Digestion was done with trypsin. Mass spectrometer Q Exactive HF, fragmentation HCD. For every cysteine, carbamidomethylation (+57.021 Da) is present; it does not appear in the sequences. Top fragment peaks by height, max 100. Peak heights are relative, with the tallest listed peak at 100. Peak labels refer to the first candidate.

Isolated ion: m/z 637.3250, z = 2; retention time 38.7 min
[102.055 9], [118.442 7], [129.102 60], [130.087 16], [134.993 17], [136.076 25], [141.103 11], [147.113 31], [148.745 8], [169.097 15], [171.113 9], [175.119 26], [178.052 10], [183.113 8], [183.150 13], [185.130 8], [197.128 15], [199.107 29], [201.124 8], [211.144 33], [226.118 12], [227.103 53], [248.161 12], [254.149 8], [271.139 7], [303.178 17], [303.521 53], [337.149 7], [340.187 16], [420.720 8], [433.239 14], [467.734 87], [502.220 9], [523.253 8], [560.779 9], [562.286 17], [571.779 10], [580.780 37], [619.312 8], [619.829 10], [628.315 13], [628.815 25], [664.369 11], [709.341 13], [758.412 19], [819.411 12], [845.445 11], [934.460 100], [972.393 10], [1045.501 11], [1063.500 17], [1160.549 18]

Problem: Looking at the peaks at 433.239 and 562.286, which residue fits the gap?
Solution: Subtraction gives 129.047, which matches the residue mass of glutamate (E) (129.043).

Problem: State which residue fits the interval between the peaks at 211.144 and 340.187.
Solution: The distance between the peaks is 129.043, which fits the residue mass of glutamate (E), 129.043.

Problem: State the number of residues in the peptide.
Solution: 11 residues in total.

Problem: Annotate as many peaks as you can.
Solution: 147.113: y1 +K, 248.161: y2 +T, 433.239: y4 +GQ, 562.286: y5 +E, 709.341: y6 +F, 934.460: y8 +PQ, 467.734: y8++, 1063.500: y9 +E, 1160.549: y10 +P, 580.780: y10++, 211.144: b2 +IP, 340.187: b3 +E, 129.102: y1-H2O, 130.087: y1-NH3, 819.411: y7-H2O, 1045.501: y9-H2O, 523.253: y9-H2O++, 571.779: y10-H2O++, 183.150: a2, 628.315: p-H2O++, 628.815: p-NH3++, 199.107: int. PE-CO, 226.118: int. PQ, 227.103: int. PE, 102.055: Imm-E

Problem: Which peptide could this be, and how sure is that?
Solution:
1. IPEPQFEGQTK, 99%

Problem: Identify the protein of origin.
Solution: DNA gyrase subunit B (gyrB, A0A3D9KB60, Cohnella phaseoli), residues 330 to 340 (other genes whose proteins hold it: 1).

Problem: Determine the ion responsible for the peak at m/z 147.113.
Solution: The ion y1 gives the peak at m/z 147.113; it corresponds to the last residue (K), charge 1+.

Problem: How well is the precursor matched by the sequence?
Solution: theoretical_mz=637.3248; error=+0.3 ppm.